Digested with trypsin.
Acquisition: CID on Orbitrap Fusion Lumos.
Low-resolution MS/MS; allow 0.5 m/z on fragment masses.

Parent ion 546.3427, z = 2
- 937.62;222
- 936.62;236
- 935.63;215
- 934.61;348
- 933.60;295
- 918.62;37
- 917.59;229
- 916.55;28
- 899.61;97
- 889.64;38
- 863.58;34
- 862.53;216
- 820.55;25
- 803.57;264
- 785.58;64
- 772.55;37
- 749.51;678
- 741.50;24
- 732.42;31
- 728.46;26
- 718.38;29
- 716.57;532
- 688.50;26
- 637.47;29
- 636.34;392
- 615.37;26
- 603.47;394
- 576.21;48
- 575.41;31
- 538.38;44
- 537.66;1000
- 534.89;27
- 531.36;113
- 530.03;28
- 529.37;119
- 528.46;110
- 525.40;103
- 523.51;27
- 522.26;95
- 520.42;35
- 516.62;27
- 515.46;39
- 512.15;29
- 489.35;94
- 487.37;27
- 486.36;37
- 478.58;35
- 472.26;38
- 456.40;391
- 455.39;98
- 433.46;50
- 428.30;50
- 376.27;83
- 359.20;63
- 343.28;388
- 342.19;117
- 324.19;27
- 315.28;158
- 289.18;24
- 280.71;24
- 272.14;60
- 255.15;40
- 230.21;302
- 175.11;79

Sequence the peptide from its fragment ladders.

Precursor at m/z 546.3427 and 2+, hence neutral mass 1090.671 Da.

Take water plus a proton (19.018) as the start and read the y series from the C-terminus:
y1 175.11: +156.09 = R
y2 289.18: +114.07 = N
y3 376.27: +87.09 = S
y4 489.35: +113.08 = L/I
y5 636.34: +146.99 = F
y6 749.51: +113.17 = L/I
What is left from the last y ion to MH+: 342.17 = L/I with the terminal +229.16

b ions, from the N-terminus, starting at a proton (1.007):
b1 343.28: +342.27 = L/I with the terminal +229.16
b2 456.40: +113.12 = L/I
b3 603.47: +147.07 = F
b4 716.57: +113.10 = L/I
b5 803.57: +87.00 = S
b6 917.59: +114.02 = N
MH+ - H2O - last b ion: 156.08 = R

Matched to (+229.16)-LIFLSNR, 1090.670 Da calc. Note that the steps do not separate L from I.

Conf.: 0.99
Peak labels:
y1: 175.11
y2-NH3: 272.14
y2: 289.18
a1: 315.28
b1: 343.28
y3-NH3: 359.20
y3: 376.27
a2: 428.30
b2: 456.40
y4-NH3: 472.26
y4: 489.35
p-H2O 2+: 537.66
a3: 575.41
b3: 603.47
y5: 636.34
y5 isotope: 637.47
a4: 688.50
b4: 716.57
y6-NH3: 732.42
y6: 749.51
b5-H2O: 785.58
b5: 803.57
a6: 889.64
b6-H2O: 899.61
b6: 917.59
b6 isotope: 918.62